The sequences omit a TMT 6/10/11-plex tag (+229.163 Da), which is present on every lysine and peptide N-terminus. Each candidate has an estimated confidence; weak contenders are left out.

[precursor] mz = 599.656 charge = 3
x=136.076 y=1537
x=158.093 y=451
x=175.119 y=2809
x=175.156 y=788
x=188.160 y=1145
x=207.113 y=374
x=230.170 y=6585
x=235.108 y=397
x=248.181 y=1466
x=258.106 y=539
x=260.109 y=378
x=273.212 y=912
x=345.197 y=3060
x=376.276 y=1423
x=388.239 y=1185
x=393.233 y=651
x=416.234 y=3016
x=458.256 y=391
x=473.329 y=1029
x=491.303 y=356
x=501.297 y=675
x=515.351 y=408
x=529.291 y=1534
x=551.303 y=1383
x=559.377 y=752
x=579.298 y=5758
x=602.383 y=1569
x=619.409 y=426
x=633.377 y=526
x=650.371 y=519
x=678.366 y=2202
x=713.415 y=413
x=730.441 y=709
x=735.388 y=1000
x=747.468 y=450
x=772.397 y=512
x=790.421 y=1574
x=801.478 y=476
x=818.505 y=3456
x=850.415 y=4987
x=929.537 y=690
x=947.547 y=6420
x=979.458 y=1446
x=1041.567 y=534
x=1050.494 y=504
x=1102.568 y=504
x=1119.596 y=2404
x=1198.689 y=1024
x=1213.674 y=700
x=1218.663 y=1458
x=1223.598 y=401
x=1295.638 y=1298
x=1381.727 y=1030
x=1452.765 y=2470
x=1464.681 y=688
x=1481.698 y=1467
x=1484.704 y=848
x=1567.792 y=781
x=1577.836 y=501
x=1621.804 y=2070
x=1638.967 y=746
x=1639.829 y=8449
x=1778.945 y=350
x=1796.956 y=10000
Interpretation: DAYVGDEAQSKR (99%)
Modifications: only the fixed ones
Theoretical neutral mass: 1795.9470 Da
Cleavages seen: 10 of 11
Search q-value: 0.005
Observed mass: 1795.946 Da
Order not fixed by the main ion series: S10-K11
Interpreted peaks: 175.12 y1+, 619.41 y3+, 747.47 y4+, 818.51 y5+, 947.55 y6+, 1119.60 y8+, 1218.66 y9+, 1381.73 y10+, 1452.77 y11+, 345.20 b1+, 416.23 b2+, 579.30 b3+, 678.37 b4+, 735.39 b5+, 850.42 b6+, 979.46 b7+, 1050.49 b8+, 158.09 y1-NH3+, 515.35 y2-NH3+, 602.38 y3-NH3+, 730.44 y4-NH3+, 801.48 y5-NH3+, 929.54 y6-H2O+, 1102.57 y8-NH3+, 388.24 a2+, 551.30 a3+, 650.37 a4+, 1796.96 precursor+, 207.11 internal-AY-CO, 235.11 internal-AY, 136.08 Y immonium, 230.17 cleaved tag

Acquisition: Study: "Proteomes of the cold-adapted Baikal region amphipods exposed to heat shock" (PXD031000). The study compares the proteome response to acute heat shock in three amphipod species, two cold-adapted endemics and one widespread Holarctic species. Animals acclimated at 6 °C were exposed to 24.6 °C or kept at 6 °C for 24 h, with additional pre-exposure controls and a pooled reference, multiplexed by TMT 10-plex labelling. Sample details: organism: Eulimnogammarus verrucosus; material: whole body; mixed conditions: heat shock (24.6 °C, 24 h), control 6 °C before and after exposition, pooled reference. The digest was prepared with trypsin. The instrument used was Q Exactive. These are deconvoluted peaks, so an ion of higher charge, the precursor included, can appear at its 1+ m/z.